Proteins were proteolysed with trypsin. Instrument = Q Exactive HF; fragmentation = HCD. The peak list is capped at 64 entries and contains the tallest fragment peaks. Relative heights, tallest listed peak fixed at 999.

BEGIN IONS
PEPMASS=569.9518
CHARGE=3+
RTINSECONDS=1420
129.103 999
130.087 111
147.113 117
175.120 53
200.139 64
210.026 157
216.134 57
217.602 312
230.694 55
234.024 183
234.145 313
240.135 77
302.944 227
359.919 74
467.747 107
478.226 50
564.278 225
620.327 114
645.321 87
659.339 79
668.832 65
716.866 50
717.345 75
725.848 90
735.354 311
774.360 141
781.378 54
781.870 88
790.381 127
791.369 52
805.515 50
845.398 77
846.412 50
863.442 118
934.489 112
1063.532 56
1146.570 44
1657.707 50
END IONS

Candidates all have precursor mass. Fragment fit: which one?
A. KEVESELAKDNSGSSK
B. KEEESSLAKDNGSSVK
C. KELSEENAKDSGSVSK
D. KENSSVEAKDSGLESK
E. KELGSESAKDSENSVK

D
b and y ions that find a matching peak: 5 for A, 4 for B, 5 for C, 15 for D and 4 for E.

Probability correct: 0.99
Identified fragments: 129.103 is y1-H2O, 130.087 is y1-NH3, 147.113 is y1, 200.139 is int. AK, 216.134 is y2-H2O, 234.145 is y2, 240.135 is b2-H2O, 467.747 is y9++, 564.278 is parent-NH3+++, 620.327 is y6, 645.321 is b6, 668.832 is y13++, 717.345 is y7-H2O, 725.848 is y14++, 735.354 is y7, 774.360 is b7, 781.378 is b15++, 781.870 is y15-NH3++, 790.381 is y15++, 845.398 is b8, 846.412 is y8-NH3, 863.442 is y8, 934.489 is y9, 1063.532 is y10